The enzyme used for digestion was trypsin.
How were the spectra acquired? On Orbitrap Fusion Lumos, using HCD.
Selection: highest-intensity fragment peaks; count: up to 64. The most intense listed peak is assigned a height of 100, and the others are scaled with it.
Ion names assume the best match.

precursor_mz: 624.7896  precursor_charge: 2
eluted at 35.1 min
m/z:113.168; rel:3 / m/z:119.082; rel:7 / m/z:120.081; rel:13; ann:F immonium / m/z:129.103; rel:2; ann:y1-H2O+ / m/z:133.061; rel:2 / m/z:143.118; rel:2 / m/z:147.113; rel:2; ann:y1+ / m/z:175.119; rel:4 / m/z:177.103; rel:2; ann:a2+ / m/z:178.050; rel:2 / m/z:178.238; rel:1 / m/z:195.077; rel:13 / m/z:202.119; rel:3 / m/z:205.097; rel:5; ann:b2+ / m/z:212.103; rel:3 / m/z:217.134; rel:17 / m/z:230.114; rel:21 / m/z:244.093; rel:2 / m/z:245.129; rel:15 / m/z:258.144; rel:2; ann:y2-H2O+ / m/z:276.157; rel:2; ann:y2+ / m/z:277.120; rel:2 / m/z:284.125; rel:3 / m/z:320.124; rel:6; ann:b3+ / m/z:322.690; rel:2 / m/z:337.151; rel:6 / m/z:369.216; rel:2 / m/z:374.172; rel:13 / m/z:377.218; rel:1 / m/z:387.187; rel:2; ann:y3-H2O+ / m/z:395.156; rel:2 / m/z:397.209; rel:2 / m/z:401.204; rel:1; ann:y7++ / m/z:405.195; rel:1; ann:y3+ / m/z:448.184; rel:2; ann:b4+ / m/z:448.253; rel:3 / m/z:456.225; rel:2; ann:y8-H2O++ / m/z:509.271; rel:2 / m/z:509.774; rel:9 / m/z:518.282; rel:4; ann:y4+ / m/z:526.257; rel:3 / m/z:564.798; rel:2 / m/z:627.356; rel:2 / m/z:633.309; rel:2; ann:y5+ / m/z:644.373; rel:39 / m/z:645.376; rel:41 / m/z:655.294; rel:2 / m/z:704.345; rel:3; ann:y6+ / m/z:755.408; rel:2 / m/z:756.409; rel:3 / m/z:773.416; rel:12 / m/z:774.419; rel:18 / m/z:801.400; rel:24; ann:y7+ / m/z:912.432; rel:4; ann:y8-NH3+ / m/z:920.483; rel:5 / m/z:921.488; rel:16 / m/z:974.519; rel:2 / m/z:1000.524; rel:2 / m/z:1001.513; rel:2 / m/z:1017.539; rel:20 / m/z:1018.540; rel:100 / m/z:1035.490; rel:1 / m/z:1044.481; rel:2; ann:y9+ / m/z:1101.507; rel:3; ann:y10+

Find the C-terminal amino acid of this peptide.
The residue is lysine (K).

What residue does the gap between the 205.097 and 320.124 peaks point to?
The difference is 115.027, which corresponds to aspartate (D), residue mass 115.027.

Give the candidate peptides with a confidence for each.
FGDQPADLEEK
Posterior probability: 99%
Probable second peptide in the scan: TQPFEPVATTR [z=2] - y1+ = 175.12 | b2+ = 230.11 | y3+ = 377.22 | y4+ = 448.25 | y6+ = 644.37 | y7+ = 773.42 | y8+ = 920.48 | y9+ = 1017.54